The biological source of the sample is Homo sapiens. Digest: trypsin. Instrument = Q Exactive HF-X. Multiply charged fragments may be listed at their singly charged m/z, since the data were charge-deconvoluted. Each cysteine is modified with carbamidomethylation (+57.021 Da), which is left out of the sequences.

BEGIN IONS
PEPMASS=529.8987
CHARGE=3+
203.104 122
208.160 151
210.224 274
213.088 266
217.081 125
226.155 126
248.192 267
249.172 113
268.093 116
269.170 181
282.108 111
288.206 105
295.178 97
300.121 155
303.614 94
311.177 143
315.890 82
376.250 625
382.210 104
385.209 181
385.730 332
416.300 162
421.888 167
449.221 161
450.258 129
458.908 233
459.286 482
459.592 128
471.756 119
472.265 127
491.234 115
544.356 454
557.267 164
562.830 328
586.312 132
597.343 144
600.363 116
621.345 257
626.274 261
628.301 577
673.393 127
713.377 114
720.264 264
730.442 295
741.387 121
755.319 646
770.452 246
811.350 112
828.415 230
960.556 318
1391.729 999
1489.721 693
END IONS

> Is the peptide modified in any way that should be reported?
Yep: phosphorylation on S1 and phosphorylation on S3.

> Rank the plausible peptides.
S[+79.9663]ES[+79.9663]PKEPEQLRK [99%]

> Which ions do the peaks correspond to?
y6 2+ (385.73), y3 (416.30), y7 2+ (450.26), y4 (544.36), y9 2+ (562.83), y10-H3PO4 2+ (597.34), y5 (673.39), b6-H3PO4 (720.26), y6 (770.45)

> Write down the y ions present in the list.
y3, y4, y5, y6, y7 and y9.

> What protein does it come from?
Heterogeneous nuclear ribonucleoprotein A1 (HNRNPA1, P09651), residues 4 to 15 (not unique: other genes encoding it, 1).

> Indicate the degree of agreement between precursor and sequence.
The error is 0.0 ppm relative to the theoretical m/z of 529.8987.

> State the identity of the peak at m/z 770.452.
m/z 770.452 corresponds to y6, i.e. the last 6 residues (PEQLRK), charge 1+.